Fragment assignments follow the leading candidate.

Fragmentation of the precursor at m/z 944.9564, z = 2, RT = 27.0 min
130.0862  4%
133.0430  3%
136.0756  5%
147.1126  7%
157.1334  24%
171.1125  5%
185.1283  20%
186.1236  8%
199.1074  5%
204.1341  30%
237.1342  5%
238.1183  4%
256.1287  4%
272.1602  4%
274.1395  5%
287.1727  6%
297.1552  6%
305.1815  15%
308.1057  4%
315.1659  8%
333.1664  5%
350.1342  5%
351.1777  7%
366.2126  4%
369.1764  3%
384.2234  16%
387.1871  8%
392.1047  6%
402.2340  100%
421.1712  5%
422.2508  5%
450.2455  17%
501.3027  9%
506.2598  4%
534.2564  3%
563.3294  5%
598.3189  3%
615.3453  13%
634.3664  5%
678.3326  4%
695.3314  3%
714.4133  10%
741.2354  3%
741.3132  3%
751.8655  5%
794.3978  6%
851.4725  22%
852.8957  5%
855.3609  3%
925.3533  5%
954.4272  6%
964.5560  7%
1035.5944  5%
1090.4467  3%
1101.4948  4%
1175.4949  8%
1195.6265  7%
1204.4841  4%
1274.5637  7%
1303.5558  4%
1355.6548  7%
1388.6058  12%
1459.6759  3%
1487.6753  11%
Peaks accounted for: 130.0862 = y1-NH3, 133.0430 = imm C(cam), 147.1126 = y1, 157.1334 = a2, 171.1125 = int PT-CO, 185.1283 = b2, 186.1236 = y2-H2O, 199.1074 = int PT, 204.1341 = y2, 237.1342 = int HV, 238.1183 = int PTG-H2O, 256.1287 = int PTG, 272.1602 = b3, 287.1727 = y3-H2O, 305.1815 = y3, 308.1057 = int FC(cam), 350.1342 = int SDF, 351.1777 = int HVN, 369.1764 = b4-H2O, 384.2234 = y4-H2O, 387.1871 = b4, 392.1047 = int C(cam)C(cam)A, 402.2340 = y4, 450.2455 = int HVNV, 501.3027 = y5, 506.2598 = a5, 534.2564 = b5, 598.3189 = y11++, 615.3453 = y6, 678.3326 = y12++, 714.4133 = y7, 751.8655 = y13++, 851.4725 = y8, 852.8957 = y15++, 925.3533 = b8, 964.5560 = y9, 1035.5944 = y10, 1175.4949 = b10, 1195.6265 = y11, 1274.5637 = b11, 1355.6548 = y12, 1388.6058 = b12, 1459.6759 = a13, 1487.6753 = b13
Hits:
1. ALSDFC(cam)C(cam)AIHVNVPTGK | 99%
Modifications: carbamidomethylation on C6 and carbamidomethylation on C7; Calculated monoisotopic mass: 1887.8971 Da; Precursor mass error: +0.6 ppm; Matched intensity: 83%; Bond coverage: 15 of 16; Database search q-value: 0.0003; Residues the ladder does not order: A1-L2

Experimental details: Proteins were digested with trypsin. Spectra from Q Exactive, fragmentation method HCD.